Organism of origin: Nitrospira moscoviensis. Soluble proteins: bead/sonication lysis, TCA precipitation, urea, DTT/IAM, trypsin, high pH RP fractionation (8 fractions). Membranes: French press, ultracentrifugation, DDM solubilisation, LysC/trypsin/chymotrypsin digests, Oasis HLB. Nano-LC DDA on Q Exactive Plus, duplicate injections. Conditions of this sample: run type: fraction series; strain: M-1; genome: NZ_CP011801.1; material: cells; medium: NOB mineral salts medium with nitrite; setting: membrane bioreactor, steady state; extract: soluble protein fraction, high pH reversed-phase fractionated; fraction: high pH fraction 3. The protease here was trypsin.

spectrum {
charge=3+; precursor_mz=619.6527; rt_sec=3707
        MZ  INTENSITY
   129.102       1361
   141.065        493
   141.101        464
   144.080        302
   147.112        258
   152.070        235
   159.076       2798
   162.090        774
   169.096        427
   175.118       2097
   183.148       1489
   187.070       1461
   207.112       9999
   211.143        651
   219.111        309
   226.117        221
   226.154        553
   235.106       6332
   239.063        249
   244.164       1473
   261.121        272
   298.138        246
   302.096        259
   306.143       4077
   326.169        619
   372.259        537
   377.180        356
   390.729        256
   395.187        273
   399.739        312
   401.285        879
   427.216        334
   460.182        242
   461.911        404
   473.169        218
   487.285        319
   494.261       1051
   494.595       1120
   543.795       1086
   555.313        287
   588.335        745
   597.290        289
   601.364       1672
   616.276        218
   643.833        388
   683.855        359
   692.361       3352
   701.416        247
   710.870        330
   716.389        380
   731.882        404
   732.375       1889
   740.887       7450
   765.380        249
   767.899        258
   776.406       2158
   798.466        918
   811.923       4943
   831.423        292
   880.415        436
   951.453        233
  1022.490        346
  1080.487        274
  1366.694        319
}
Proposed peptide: SFAAPPAEVRDDAELLR, secure, 99%
Chemical formula: C81H129N23O27 | Error: -3.5 ppm | Bonds covered: 12 of 16 | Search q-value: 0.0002 | Protein match: ATP-binding protein (NITMOv2_0506, A0A0K2G8N2) | Position in protein: 175-191 | Taxon: Nitrospira moscoviensis | Neutral mass: 1855.936 Da | Stretches of unproven order: S1-F2, A7-E8, A13-E14
Explained peaks: a2 207.112, y13^2+ 740.887, b2 235.106, y15^2+ 811.923, b3 306.143, y12^2+ 692.361, int. DA-28 159.076, y14^2+ 776.406, y1 175.118, y13-17^2+ 732.375, y5 601.364, int. DA 187.070, y9^2+ 543.795, y8^2+ 494.261, y3 401.285, int. AP-28 141.101, int. AP 169.096, y13-18^2+ 731.882, y11^2+ 643.833, y6 716.389, b4 377.180, y12-17 1366.694, int. FA 219.111, y7 831.423, int. PPAE 395.187, int. DDA 302.096, y14-17^2+ 767.899, int. PAE 298.138